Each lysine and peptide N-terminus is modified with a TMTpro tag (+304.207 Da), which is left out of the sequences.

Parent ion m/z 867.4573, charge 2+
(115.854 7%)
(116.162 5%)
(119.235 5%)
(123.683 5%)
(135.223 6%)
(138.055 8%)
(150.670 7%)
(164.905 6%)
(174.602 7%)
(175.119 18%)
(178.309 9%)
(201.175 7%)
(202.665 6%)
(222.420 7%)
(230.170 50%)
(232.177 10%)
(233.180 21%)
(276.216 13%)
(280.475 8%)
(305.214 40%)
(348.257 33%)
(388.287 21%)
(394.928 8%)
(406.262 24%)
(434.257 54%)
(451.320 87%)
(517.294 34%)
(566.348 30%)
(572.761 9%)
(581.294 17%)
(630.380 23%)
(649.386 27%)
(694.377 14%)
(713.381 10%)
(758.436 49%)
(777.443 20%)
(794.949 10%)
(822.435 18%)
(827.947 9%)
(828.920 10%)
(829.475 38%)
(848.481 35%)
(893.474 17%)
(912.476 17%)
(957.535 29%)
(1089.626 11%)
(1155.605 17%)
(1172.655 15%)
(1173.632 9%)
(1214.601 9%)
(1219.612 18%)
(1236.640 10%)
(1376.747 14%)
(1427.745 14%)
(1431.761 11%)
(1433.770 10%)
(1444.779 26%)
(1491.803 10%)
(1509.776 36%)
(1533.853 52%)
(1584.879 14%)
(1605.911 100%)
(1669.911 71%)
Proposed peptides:
1) EM[Oxidation]LQAQM[Oxidation]DK	very high, 99%
PTMs: oxidation on M2 and oxidation on M7 | Chemical formula: C60[13C]14H126N14[15N]4O24S2 | Calculated mass: 1732.8985 Da | Backbone bonds with an ion: 8 of 8 | Protein match: Stalled ribosome sensor GCN1 (Gcn1, E9PVA8) | Location: 832-840 | Observed mass: 1732.900 Da
Peak labels: 305.214 whole tag, 406.262 a1, 434.257 b1, 451.320 y1, 517.294 b2-CH4SO, 566.348 y2, 581.294 b2, 630.380 b3-CH4SO, 649.386 y3-CH4SO, 694.377 b3, 713.381 y3, 758.436 b4-CH4SO, 777.443 y4-CH4SO, 822.435 b4, 829.475 b5-CH4SO, 848.481 y5-CH4SO, 893.474 b5, 912.476 y5, 957.535 b6-CH4SO, 1089.626 y7-CH4SO

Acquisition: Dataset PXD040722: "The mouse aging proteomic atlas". This sample is of Mus musculus origin. Recorded for this sample: strain: C57BL/6J; genotype: wild type; mixed in run: ages 6, 15, 24 and 30 months. Proteins were proteolysed with trypsin. The spectra were recorded on Orbitrap Fusion Lumos.